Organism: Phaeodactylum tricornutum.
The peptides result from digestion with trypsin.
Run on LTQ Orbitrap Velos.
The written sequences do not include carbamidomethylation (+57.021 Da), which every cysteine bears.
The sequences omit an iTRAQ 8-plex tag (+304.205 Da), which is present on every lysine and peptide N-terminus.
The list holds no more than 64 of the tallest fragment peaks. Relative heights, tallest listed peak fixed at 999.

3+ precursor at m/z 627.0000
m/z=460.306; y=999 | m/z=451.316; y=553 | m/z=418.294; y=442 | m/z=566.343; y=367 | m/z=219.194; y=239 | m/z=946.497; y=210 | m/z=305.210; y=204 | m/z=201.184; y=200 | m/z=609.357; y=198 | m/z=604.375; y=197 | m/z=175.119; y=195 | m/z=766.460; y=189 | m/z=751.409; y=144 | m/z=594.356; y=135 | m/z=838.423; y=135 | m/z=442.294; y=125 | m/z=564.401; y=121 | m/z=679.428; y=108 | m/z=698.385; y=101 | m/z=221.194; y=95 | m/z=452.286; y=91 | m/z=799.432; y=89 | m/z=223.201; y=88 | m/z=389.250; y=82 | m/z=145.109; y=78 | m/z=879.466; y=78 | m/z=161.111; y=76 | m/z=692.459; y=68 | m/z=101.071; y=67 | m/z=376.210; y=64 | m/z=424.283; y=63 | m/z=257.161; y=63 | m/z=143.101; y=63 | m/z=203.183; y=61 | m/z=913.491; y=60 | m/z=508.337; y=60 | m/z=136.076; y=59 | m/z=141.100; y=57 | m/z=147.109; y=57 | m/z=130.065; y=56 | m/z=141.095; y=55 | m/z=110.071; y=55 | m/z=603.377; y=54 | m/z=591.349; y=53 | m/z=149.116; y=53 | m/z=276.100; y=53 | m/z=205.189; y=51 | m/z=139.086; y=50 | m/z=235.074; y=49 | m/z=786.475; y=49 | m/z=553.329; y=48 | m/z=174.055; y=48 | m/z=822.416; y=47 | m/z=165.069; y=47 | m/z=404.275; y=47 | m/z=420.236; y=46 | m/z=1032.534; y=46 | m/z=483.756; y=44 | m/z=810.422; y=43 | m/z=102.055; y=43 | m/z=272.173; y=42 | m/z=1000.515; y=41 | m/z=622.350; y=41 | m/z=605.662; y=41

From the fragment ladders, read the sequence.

The precursor's neutral mass is 1877.978 Da, given m/z 627.0000 and charge 3+.

The y-ion series, read from the C-terminus, with a start of 19.018 (water plus a proton):
y1 451.316: +432.298 = K(+304.21)
y2 566.343: +115.027 = D
y3 679.428: +113.085 = L/I
y4 766.460: +87.032 = S
y5 913.491: +147.031 = M(+15.99)
y6 1000.515: +87.024 = S
Subtracting the last y ion from MH+: 878.47 = an unassigned stretch

b fragments, read from the N-terminus, starting with one proton (1.007):
b1 418.294: +417.287 = L/I with the terminal +304.21
b2 604.375: +186.081 = W
b3 751.409: +147.034 = M(+15.99)
b4 879.466: +128.057 = Q

The spectrum is assigned to IWM[+15.9949]QSM[+15.9949]SIDK, calculated mass 1877.984 Da. The mass differences alone cannot distinguish L from I.

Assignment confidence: high, 99%
Assigned peaks:
451.32  y1
566.34  y2
679.43  y3
766.46  y4
913.49  y5
1000.52  y6
418.29  b1
604.38  b2
751.41  b3
879.47  b4
101.07  imm. Q
305.21  tag ion